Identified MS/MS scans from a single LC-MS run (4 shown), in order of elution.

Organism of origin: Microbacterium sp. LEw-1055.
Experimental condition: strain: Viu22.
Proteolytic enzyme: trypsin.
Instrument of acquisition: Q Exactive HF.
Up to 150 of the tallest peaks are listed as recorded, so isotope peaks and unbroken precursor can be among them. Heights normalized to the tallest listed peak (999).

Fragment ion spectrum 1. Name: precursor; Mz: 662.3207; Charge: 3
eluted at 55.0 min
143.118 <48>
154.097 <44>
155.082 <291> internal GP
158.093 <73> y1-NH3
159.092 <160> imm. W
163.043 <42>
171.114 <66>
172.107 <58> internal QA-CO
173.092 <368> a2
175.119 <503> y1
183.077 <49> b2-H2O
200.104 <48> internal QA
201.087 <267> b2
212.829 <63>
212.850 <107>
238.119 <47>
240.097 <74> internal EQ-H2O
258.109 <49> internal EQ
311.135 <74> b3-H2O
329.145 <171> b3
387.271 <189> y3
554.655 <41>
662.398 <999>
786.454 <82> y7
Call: AEQAGPTWQDDAGRDLVR
Estimated probability: 0.90
Modifications: none
Elemental formula: C83H129N27O30
Share of listed intensity explained: 63%

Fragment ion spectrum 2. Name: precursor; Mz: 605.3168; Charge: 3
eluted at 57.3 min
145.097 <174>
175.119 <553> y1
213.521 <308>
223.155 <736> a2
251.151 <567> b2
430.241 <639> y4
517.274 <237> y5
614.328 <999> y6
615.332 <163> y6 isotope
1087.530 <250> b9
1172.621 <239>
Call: HLYRPFESGLPSPTGR
Estimated probability: 0.90
Modifications: none
Elemental formula: C82H124N24O23
Share of listed intensity explained: 85%

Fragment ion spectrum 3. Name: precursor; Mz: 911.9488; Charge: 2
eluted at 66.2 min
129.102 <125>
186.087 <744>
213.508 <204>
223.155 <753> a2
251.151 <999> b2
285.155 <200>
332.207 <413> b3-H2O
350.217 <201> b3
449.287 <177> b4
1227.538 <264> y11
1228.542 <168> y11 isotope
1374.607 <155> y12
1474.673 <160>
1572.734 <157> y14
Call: HLVVFPMYTQNGSSSR
Estimated probability: 0.90
Modifications: none
Elemental formula: C80H123N23O24S
Share of listed intensity explained: 70%

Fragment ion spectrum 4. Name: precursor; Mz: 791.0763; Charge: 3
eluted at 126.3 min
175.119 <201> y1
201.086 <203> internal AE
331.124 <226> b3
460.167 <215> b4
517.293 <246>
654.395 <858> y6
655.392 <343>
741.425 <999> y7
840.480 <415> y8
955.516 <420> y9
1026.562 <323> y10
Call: SDQEVVAFLAEGVADVSPPLTAR
Estimated probability: 0.90
Modifications: none
Elemental formula: C104H167N27O36
Share of listed intensity explained: 87%